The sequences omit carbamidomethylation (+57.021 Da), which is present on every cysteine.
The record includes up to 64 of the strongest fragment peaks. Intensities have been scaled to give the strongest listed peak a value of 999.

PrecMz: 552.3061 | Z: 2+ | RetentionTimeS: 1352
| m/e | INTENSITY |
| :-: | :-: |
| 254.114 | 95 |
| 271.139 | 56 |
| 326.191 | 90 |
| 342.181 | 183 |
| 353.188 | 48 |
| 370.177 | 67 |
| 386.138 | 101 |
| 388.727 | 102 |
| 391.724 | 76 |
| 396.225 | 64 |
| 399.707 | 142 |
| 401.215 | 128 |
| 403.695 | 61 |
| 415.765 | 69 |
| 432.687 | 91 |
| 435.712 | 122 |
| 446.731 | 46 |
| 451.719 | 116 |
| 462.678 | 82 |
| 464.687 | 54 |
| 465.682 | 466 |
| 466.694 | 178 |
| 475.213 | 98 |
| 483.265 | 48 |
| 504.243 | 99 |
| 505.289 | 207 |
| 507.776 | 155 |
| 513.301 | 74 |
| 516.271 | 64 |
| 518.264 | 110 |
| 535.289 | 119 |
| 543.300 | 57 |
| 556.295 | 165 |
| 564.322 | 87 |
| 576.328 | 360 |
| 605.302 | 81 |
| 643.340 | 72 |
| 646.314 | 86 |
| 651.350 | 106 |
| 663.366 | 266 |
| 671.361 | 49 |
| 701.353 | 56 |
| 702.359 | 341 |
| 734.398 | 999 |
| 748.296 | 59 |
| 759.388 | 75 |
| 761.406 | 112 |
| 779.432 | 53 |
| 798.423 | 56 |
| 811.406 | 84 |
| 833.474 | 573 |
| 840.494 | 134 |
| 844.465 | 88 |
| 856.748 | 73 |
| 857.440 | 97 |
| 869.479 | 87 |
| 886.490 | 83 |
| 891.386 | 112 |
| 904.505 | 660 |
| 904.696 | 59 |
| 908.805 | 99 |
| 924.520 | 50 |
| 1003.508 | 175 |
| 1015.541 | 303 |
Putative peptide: AQAVASALSSAK
Confidence: 99%
Mods: none
Elemental formula: C46H82N14O17
Calculated monoisotopic mass: 1102.5982 Da
Precursor error: -0.5 ppm
Backbone bonds with an ion: 6 of 11
Residues whose order the peaks leave open: A1-Q2, L8-K12
Peak labels: [(734.398, "y8"), (904.505, "y10"), (833.474, "y9"), (576.328, "y6"), (1015.541, "y11-NH3"), (663.366, "y7"), (505.289, "y5"), (507.776, "y11-H2O 2+"), (254.114, "b3-NH3"), (886.490, "y10-H2O"), (543.300, "precursor-H2O 2+"), (271.139, "b3"), (353.188, "b4-NH3")]

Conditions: Enzyme used for proteolysis: trypsin. Instrument used: timsTOF Pro.